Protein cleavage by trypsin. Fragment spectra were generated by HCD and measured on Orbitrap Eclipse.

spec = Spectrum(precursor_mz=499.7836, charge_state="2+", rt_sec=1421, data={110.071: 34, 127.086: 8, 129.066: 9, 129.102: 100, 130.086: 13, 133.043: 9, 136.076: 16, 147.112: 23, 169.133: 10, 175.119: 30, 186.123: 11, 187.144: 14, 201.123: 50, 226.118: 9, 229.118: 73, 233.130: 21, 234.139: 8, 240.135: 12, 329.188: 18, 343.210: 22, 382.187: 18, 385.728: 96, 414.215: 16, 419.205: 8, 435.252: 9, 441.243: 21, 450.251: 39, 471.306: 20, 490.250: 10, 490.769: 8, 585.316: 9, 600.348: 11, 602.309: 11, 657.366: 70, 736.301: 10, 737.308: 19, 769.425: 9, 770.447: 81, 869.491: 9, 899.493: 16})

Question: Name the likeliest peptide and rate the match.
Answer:
1. VELGEKPAR: 0.99

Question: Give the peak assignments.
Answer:
175.119	y1
201.123	a2
229.118	b2
329.188	y6(2+)
343.210	y3
385.728	y7(2+)
441.243	y8-H2O(2+)
450.251	y8(2+)
471.306	y4
600.348	y5
657.366	y6
770.447	y7
899.493	y8

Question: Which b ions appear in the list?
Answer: b2.

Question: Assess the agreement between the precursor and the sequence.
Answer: The error is -3.0 ppm, given a calculated m/z of 499.7851.